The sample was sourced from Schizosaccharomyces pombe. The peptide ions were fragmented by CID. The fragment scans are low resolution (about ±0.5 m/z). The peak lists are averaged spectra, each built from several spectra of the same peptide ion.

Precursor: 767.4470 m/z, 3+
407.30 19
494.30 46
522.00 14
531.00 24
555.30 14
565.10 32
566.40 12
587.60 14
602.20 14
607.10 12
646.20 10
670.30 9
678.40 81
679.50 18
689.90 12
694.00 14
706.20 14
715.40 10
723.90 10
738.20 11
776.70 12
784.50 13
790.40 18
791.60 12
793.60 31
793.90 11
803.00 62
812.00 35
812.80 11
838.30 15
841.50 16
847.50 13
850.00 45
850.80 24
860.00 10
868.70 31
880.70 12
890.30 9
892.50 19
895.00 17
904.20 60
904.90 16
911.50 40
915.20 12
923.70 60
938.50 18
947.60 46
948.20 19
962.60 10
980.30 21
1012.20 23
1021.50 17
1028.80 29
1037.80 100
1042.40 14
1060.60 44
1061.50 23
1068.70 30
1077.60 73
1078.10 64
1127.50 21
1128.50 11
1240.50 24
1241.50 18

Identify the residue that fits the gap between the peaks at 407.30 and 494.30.
It works out to 87.00, which fits serine (S) (residue mass 87.03).

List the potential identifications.
LLDLFLSSTHLPATLIASFIK
ID confidence: secure

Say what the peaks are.
y3 (407.30); y4 (494.30); y10²⁺ (531.00); y5 (565.10); y11²⁺ (587.60); b5 (602.20); y6 (678.40); y6 M+1 (679.50); b6 (715.40); y15-H2O²⁺ or b7-H2O (784.50); y15²⁺ (793.60); b15-H2O²⁺ (803.00); b15²⁺ (812.00); y16²⁺ (850.00); b16²⁺ (868.70); y8 (892.50); b17²⁺ (904.20); y17²⁺ (923.70); b18²⁺ (947.60); y18²⁺ (980.30); b19-H2O²⁺ (1012.20); b19²⁺ (1021.50); y19²⁺ (1037.80); y10 (1060.60); y10 M+1 (1061.50); b20-H2O²⁺ (1068.70); b20²⁺ (1077.60); b10 (1127.50); b10 M+1 (1128.50); b11 (1240.50); b11 M+1 (1241.50)

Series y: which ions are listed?
y3, y4, y5, y6, y8, y10, y11, y15, y16, y17, y18 and y19.

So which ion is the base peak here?
The peak at m/z 1037.80 is y19²⁺: the last 19 residues (DLFLSSTHLPATLIASFIK), charge 2+.

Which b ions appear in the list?
b5, b6, b10, b11, b15, b16, b17, b18, b19 and b20.

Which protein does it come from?
Uncharacterized protein C1604.06c (SPBC1604.06c, O94372), residues 328 to 348.